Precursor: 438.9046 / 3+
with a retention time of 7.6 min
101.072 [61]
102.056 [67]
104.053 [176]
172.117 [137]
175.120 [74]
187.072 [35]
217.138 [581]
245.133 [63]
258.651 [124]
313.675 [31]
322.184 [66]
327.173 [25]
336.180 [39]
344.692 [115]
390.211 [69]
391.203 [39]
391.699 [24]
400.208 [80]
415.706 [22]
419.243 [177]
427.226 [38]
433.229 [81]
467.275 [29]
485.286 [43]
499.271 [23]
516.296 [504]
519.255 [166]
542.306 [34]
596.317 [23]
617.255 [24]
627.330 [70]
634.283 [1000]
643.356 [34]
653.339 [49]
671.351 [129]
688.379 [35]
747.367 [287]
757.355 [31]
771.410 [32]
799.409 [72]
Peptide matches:
1) RKAEGEQPPFR (very high, 99%)
Mods: none
Theoretical neutral mass: 1313.6840 Da
Bonds covered: 6 of 10
Neutral mass: 1313.692 Da
Assigned peaks: y1 175.120 | y3 419.243 | y4 516.296 | y4^2+ 258.651 | b4 485.286 | b5 542.306 | b6 671.351 | b6^2+ 336.180 | b7 799.409 | b7^2+ 400.208 | y4-NH3 499.271 | y5-NH3 627.330 | b4-H2O 467.275 | b6-H2O 653.339 | b6-H2O^2+ 327.173 | b7-H2O^2+ 391.203 | b7-NH3^2+ 391.699 | a6 643.356 | a7 771.410 | p-NH3^3+ 433.229 | Q immonium 101.072 | E immonium 102.056
Probable second peptide in the scan: MIDESQR (2+), giving b2 245.133 | y3 390.211 | y4 519.255 | y5 634.283 | y6 747.367

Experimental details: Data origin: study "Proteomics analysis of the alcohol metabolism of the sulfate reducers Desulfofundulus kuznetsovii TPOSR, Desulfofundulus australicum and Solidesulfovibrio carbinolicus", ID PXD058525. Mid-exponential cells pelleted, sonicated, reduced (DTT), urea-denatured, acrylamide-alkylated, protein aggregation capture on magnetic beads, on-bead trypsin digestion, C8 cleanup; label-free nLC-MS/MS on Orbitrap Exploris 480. Sample conditions: material: cells; genotype: wild type; treatment: electron donor: ethanol; dose: 20 mM; medium: sulfate basal medium with cobalt and vitamin B12; time: mid-exponential phase. Protease used: trypsin. MS2 spectra: HCD, acquired on Orbitrap Exploris 480.